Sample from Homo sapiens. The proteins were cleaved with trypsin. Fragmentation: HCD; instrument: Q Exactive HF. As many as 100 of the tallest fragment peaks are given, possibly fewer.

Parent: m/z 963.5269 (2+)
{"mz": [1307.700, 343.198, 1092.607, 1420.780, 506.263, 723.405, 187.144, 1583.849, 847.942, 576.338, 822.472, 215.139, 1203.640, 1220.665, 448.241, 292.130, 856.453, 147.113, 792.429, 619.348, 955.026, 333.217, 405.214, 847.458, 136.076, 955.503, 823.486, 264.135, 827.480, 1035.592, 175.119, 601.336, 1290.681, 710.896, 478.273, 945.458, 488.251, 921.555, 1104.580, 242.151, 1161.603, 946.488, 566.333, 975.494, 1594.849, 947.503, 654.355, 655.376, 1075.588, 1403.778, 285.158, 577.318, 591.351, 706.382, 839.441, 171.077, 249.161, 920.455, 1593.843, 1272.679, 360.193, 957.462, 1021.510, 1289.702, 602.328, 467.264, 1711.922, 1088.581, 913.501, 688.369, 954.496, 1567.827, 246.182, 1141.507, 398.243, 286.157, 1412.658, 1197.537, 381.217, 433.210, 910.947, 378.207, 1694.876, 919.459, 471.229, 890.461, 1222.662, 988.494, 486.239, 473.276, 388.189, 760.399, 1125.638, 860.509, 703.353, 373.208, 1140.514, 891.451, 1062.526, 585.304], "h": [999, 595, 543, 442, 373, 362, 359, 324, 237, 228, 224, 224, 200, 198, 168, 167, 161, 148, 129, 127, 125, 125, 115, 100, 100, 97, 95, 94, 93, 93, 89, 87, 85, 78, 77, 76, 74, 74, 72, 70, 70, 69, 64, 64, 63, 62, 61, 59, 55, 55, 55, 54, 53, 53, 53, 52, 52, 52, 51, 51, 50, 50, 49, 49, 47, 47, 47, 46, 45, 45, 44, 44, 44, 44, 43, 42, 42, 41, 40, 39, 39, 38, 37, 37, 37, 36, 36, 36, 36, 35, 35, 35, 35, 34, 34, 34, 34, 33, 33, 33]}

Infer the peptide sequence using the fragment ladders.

Neutral precursor mass: 1925.039 Da, from m/z 963.5269 at charge 2+.

Starting from water plus a proton (19.018), the y series reads from the C-terminus:
y1 147.113: +128.095 = K
y2 246.182: +99.069 = V
y3 333.217: +87.035 = S
y4 448.241: +115.024 = D
y5 576.338: +128.097 = K
y6 723.405: +147.067 = F
y7 822.472: +99.067 = V
y8 921.555: +99.083 = V
y9 1035.592: +114.037 = N
y10 1092.607: +57.015 = G
y11 1220.665: +128.058 = Q
y12 1307.700: +87.035 = S
y13 1420.780: +113.080 = L/I
y14 1583.849: +163.069 = Y
y15 1711.922: +128.073 = Q
Delta (MH+ - last y): 214.12 = possibly L/I + T (order not shown)

The b series goes from the N-terminus, and its starting value is a proton (1.007):
b2 215.139: +214.132 = possibly L/I + T (order not shown)
b3 343.198: +128.059 = Q
b4 506.263: +163.065 = Y
b5 619.348: +113.085 = L/I
b6 706.382: +87.034 = S
b8 891.451: +185.069 = possibly A + N, or G + Q (order not shown)
b10 1104.580: +213.129 = possibly G + R, or N + V (order not shown)
b11 1203.640: +99.060 = V
b? 1593.843: +390.203 = residues left unassigned
Delta (MH+ - H2O - last b): 314.19 = possibly K + W (order not shown)

Sequence with mass gaps: <gap 214.132>QYLSQGNVVFKDSVK. Each L may be isoleucine.

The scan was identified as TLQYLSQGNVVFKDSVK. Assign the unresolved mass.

The gap of 214.132 is TL, calculated 214.132.
Its calculated mass is 1925.026 Da, and the precursor gives 1925.039.

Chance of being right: 99%
Fragment ions: y1 = 147.113, y2 = 246.182, y3 = 333.217, y4 = 448.241, y5 = 576.338, y6 = 723.405, y7 = 822.472, y8 = 921.555, y9 = 1035.592, y10 = 1092.607, y11 = 1220.665, y12 = 1307.700, y12 2+ = 654.355, y13 = 1420.780, y13 2+ = 710.896, y14 = 1583.849, y14 2+ = 792.429, y15 = 1711.922, y15 2+ = 856.453, b2 = 215.139, b3 = 343.198, b4 = 506.263, b5 = 619.348, b6 = 706.382, b8 = 891.451, b10 = 1104.580, b11 = 1203.640, b14 = 1593.843, b16 2+ = 890.461, y10-NH3 = 1075.588, y12-H2O = 1289.702, y12-NH3 = 1290.681, y13-NH3 = 1403.778, y15-NH3 = 1694.876, y15-H2O 2+ = 847.458, y15-NH3 2+ = 847.942, b4-H2O = 488.251, b5-H2O = 601.336, b5-NH3 = 602.328, b6-H2O = 688.369, a2 = 187.144, a5 = 591.351, int LQ = 242.151, int QY-CO = 264.135, int QY = 292.130, int LQY = 405.214, Imm-Y = 136.076, b14 iso1 = 1594.849